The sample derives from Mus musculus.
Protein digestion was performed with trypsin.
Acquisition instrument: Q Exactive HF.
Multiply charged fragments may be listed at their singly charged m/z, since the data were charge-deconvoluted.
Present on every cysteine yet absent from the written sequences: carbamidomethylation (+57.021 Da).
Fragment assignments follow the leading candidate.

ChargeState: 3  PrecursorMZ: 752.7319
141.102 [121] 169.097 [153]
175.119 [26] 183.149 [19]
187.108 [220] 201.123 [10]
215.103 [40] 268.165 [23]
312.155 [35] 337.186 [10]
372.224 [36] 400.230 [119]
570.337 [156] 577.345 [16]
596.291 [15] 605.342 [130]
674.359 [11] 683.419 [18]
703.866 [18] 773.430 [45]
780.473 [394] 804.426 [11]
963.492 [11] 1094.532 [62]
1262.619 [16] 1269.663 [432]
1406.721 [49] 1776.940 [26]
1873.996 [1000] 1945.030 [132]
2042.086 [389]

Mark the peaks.
- int. PA-CO, 141.102
- int. PA, 169.097
- y1, 175.119
- a2, 187.108
- int. LS, 201.123
- b2, 215.103
- int. VPA, 268.165
- b3, 312.155
- y4, 400.230
- y6, 570.337
- int. PGLSLH, 605.342
- y7, 683.419
- y14++, 703.866
- y8, 780.473
- y13, 1269.663
- y14, 1406.721
- y18, 1776.940
- y19, 1873.996
- y20, 1945.030
- y21, 2042.086

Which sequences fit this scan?
- DVPAPGLSLHPSSSMPIGLPAGR, 99%

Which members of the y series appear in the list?
y1, y4, y6, y7, y8, y13, y14, y18, y19, y20 and y21.

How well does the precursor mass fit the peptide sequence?
Calculation gives m/z 752.7317, hence an error of +0.3 ppm.

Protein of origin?
Rho guanine nucleotide exchange factor 28 (Arhgef28, P97433), residues 722 to 744.

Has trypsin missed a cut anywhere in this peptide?
None.